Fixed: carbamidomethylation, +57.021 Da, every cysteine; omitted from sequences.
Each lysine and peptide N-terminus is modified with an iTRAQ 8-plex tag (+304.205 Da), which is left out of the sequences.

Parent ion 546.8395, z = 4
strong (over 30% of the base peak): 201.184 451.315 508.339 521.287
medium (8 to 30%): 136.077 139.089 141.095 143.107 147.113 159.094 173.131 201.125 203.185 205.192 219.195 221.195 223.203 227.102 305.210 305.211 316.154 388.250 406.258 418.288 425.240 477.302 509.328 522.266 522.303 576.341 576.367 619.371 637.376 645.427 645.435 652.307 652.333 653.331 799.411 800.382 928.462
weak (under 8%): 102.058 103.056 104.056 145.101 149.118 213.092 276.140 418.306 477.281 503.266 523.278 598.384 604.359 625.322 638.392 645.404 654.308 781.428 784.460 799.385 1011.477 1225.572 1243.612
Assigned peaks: tag ion 305.211; b1 406.258; y1 451.315; b2 477.302; b3 576.367; y3 645.427
Rank 1: TAVPVLDAELLIPPK
Chance of being right: 0.90
Molecular formula: C88[13C]14H174N22[15N]2O27
Monoisotopic mass: 2183.3391 Da
Error: -4.6 ppm
Share of listed intensity explained: 13%
Bonds covered: 5 of 14
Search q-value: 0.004
Protein match: Elongator complex protein 1 (ELP1, A0ABI7WIS0)
Protein positions: 1310-1324
Precursor neutral mass: 2183.329 Da
Order not shown by the fragments: P4-I12

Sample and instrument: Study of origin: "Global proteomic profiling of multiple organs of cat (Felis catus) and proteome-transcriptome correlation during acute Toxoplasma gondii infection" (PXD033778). Taxonomy: Felis catus. Recorded for this sample: time: 7 days post-infection. The digest was prepared with trypsin. Instrument of acquisition: TripleTOF 5600.